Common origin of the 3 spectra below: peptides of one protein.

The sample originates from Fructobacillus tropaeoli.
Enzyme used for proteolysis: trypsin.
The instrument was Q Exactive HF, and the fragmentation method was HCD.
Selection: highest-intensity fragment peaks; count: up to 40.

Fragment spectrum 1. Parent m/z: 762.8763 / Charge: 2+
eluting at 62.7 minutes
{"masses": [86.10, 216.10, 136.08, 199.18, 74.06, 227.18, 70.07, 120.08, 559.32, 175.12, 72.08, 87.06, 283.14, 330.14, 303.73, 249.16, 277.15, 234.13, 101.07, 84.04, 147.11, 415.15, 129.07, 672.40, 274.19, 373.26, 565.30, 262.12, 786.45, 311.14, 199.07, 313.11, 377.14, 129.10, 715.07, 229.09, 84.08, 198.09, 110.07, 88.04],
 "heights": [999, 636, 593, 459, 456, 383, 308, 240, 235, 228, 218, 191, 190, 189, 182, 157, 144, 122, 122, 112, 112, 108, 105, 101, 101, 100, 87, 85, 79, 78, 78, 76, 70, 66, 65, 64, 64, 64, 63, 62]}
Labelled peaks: 72.08 is imm(V); 74.06 is a1; 84.04 is imm(E-18); 86.10 is imm(L/I); 87.06 is imm(N); 88.04 is imm(D); 120.08 is imm(F); 175.12 is y1; 198.09 is b2-18; 199.07 is b2-17; 216.10 is b2; 229.09 is internal-NN; 234.13 is internal-NF-28; 262.12 is internal-NF; 274.19 is y2; 313.11 is b3-17; 330.14 is b3; 373.26 is y3; 377.14 is internal-NFD; 559.32 is y5; 672.40 is y6; 786.45 is y7
Potential peptides:
#1 TNNFDFNLGEVVR | 0.99

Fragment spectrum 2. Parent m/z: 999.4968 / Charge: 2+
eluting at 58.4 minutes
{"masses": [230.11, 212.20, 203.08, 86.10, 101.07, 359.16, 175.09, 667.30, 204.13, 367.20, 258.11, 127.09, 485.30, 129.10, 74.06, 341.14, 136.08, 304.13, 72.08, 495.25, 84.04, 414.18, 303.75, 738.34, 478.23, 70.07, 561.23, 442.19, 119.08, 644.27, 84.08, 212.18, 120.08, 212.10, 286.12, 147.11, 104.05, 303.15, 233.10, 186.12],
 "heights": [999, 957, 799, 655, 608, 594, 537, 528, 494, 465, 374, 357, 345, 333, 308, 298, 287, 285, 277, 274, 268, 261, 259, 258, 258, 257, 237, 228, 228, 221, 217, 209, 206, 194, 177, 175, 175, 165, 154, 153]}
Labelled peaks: 72.08 is imm(V); 74.06 is imm(T); 84.04 is imm(E-18); 84.08 is imm(K-17); 86.10 is imm(L/I); 101.07 is imm(Q); 104.05 is imm(M); 129.10 is y1-18; 136.08 is imm(Y); 147.11 is y1; 175.09 is a2; 186.12 is y2-18; 203.08 is b2; 204.13 is y2; 212.10 is internal-TQ-18; 230.11 is internal-TQ; 233.10 is internal-MT; 258.11 is internal-QE; 286.12 is b3-18; 304.13 is b3; 341.14 is internal-TQE-18; 359.16 is internal-TQE; 367.20 is y3; 414.18 is b4-18; 478.23 is y4-17; 495.25 is y4; 561.23 is b5; 644.27 is b6-18; 667.30 is y6; 738.34 is y7
Potential peptides:
#1 AMTQETLTAVLTAGDQYGK | 0.99

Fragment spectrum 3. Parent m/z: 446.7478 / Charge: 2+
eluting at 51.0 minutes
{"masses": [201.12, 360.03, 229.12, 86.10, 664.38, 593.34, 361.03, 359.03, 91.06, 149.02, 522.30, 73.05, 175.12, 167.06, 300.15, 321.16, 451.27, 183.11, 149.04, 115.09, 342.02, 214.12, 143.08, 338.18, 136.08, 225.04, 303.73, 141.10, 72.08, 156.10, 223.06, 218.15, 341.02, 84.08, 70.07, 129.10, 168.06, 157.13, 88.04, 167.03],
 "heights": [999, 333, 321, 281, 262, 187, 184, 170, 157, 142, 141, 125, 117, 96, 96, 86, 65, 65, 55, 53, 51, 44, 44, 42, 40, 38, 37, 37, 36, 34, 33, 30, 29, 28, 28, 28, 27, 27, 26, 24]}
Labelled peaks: 86.10 is imm(L/I); 88.04 is a1; 115.09 is internal-AA-28; 136.08 is imm(Y); 143.08 is internal-AA; 175.12 is y1; 201.12 is a2; 214.12 is internal-AAA; 229.12 is b2; 300.15 is b3; 321.16 is y2-17; 338.18 is y2; 451.27 is y3; 522.30 is y4; 593.34 is y5; 664.38 is y6
Potential peptides:
#1 DLAAAIYR | 0.99

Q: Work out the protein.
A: Arginine--tRNA ligase (argS, A0ABM9MSD0).

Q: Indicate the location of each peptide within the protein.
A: AMTQETLTAVLTAGDQYGK (87-105), DLAAAIYR (312-319), TNNFDFNLGEVVR (430-442).

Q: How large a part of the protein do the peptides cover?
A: Sequence coverage: 40/563 residues, 7%.